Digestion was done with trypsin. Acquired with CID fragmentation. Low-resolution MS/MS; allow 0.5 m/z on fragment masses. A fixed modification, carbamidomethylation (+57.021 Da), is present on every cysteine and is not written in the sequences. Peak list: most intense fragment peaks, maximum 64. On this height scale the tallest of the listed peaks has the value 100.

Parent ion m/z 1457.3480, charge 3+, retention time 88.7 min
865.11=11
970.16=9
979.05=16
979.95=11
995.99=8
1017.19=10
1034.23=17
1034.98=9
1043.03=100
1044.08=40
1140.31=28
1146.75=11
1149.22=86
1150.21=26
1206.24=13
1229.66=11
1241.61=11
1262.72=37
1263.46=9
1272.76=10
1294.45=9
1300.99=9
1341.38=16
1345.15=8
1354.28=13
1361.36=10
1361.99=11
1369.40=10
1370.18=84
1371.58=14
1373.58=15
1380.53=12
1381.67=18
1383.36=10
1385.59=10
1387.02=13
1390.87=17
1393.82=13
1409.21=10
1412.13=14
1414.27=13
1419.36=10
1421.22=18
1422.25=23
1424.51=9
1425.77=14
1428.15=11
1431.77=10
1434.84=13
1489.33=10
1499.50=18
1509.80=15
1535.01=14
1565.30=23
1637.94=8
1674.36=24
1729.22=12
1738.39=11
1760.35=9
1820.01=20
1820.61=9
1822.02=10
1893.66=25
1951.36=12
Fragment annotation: 979.05 = y16++, 1043.03 = y17++ +K, 1149.22 = y19++ +PD, 1370.18 = y23++, 1434.84 = y24++ +E, 1499.50 = y25++ +E, 1738.39 = y29++, 1820.01 = y30++ +Y, 1893.66 = y31++ +F, 1262.72 = y31+++, 1373.58 = b11, 1421.22 = b24++, 1412.13 = b24-H2O++
Likeliest peptide: LNEIDFYEAFMEEPMTIPDKPNSEEEIVSFVEEHRR (0.90)
Modified residues: none
Formula: C193H289N47O65S2
Intensity explained: 40%
Observed mass: 4369.022 Da
Order not fixed by the main ion series: L1-D5, E8-M11, P14-I17, P18-D19, P21-E24, E25-R36